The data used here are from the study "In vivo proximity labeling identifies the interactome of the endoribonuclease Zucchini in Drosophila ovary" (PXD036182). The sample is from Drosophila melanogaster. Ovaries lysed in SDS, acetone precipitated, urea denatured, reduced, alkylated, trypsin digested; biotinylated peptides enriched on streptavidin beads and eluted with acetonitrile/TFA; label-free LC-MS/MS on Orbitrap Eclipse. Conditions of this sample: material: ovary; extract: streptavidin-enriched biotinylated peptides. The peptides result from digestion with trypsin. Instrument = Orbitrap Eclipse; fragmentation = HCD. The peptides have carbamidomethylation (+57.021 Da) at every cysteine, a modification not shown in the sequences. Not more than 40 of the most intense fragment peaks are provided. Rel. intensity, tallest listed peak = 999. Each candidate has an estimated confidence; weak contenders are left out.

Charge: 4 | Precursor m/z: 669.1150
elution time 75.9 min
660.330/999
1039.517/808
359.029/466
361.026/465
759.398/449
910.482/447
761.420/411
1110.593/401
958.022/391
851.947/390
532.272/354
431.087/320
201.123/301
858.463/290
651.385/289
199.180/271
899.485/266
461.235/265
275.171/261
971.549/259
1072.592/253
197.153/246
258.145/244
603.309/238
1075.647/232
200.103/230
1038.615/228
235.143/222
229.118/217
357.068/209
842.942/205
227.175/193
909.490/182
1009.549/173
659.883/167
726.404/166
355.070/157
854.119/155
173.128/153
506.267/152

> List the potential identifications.
IDLGAHIDGFIAVAAHTIVVGAAADQK 99%

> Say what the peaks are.
mz,ion
200.103,int GAA
201.123,a2+
229.118,b2+
258.145,y2-NH3+
275.171,y2+
461.235,y4+
532.272,y5+
603.309,y6+
660.330,y7+
759.398,y8+
761.420,y16++
842.942,b17-H2O++
851.947,b17++
854.119,y26+++
858.463,y9+
899.485,b18-H2O++
958.022,b19++
971.549,y10+
1039.517,b10+
1072.592,y11+

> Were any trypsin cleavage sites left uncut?
No site was missed.

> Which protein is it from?
LD30448p (CG10576, Q5U0Z2), residues 108 to 134 (not unique: other genes encoding it, 1).

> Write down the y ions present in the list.
y2, y4, y5, y6, y7, y8, y9, y10, y11, y16 and y26.